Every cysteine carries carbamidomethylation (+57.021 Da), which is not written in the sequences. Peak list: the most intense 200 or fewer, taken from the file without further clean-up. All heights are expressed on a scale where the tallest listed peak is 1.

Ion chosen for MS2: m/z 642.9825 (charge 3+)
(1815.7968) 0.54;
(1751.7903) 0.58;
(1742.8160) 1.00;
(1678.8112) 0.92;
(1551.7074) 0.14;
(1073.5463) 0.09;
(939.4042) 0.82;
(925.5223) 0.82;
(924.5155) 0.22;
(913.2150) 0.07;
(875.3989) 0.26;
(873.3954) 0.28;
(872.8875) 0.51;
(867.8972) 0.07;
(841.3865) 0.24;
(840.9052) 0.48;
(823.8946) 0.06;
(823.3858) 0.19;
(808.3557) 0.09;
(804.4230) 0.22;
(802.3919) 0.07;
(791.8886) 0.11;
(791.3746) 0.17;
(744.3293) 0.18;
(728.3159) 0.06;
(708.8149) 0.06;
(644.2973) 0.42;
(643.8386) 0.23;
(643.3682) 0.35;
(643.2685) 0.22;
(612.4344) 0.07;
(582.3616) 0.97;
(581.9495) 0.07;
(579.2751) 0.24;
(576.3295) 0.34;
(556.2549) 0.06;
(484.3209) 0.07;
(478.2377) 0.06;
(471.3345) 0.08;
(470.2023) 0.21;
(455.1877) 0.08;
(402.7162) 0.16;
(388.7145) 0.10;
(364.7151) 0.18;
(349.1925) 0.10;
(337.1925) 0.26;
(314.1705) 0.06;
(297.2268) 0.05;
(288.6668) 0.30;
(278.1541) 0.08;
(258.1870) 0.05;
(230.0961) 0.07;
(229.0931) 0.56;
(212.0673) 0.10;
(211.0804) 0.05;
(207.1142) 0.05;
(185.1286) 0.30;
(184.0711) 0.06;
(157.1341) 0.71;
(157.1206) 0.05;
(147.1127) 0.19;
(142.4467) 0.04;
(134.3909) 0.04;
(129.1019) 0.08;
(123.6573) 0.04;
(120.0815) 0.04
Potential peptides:
* ALPPRPQPMPNGDM(ox)FSR	90%
Formula: C83H131N25O24S2 | Monoisotopic mass: 1925.9240 Da | Matched intensity: 33% | Bonds covered: 5 of 16 | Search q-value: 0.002 | Protein: RNA-binding protein 4.1-like isoform X1 (LOC113504925, A0A7E5WR67) | Residues: 236-252 | Precursor neutral mass: 1925.926 Da
Fragment annotation: y15 = 1742.8160 | y15-CH4SO = 1678.8112 | y8 = 939.4042 | a2 = 157.1341 | int PPRPQ = 576.3295 | b2 = 185.1286 | y8-CH4SO = 875.3989 | y8^2 = 470.2023 | y14^2 = 823.3858 | b16-H2O^2 = 867.8972 | y6 = 728.3159 | y14^2 isotope = 823.8946 | y4 = 556.2549 | immonium F = 120.0815

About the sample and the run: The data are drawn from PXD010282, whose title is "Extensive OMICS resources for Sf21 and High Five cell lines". The study covers Spodoptera frugiperda and Trichoplusia ni. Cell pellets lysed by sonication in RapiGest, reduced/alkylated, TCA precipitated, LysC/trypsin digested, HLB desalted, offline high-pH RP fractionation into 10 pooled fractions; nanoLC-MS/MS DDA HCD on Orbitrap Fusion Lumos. The proteins were cleaved with trypsin. Where isotope peaks gave a fragment's charge, it was converted to its singly charged m/z.